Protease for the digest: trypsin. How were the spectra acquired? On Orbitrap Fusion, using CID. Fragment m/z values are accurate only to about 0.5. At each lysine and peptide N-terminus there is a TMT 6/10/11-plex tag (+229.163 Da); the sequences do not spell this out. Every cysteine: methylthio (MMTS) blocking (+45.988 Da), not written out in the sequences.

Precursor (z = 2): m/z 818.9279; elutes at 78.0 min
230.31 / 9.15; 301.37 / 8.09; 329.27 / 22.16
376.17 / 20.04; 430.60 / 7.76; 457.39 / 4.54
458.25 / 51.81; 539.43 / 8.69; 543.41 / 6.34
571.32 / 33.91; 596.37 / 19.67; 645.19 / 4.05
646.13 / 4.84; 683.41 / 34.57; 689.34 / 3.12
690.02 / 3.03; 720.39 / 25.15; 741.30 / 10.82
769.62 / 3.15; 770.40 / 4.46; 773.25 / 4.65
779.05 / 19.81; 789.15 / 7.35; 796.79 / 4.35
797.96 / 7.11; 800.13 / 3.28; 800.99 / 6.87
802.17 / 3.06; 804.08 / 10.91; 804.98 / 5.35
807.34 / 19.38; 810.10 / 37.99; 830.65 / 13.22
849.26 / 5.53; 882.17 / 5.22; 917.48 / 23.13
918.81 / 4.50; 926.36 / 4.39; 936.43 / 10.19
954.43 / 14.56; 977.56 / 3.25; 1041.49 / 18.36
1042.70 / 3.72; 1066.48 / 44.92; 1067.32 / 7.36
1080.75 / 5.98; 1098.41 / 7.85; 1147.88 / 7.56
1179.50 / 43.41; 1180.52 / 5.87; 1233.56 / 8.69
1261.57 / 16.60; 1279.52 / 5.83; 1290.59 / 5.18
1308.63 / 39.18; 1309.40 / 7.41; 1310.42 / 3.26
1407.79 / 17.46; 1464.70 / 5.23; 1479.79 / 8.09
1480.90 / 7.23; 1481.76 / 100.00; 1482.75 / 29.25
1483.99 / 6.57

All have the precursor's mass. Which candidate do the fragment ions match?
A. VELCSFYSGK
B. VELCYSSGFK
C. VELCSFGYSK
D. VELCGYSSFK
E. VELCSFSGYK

Answer: E
b and y ions matched to peaks: 14 for A, 10 for B, 14 for C, 11 for D and 18 for E.

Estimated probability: 0.99
Fragment ions:
376.17,y1
539.43,y2
596.37,y3
683.41,y4
830.65,y5
917.48,y6
1066.48,y7
1179.50,y8
1308.63,y9
329.27,b1
458.25,b2
571.32,b3
720.39,b4
807.34,b5
954.43,b6
1041.49,b7
1098.41,b8
1261.57,b9
1290.59,y9-H2O
936.43,b6-H2O
301.37,a1
543.41,a3
926.36,a6
1233.56,a9
810.10,precursor-H2O++
1067.32,y7 isotope
1180.52,y8 isotope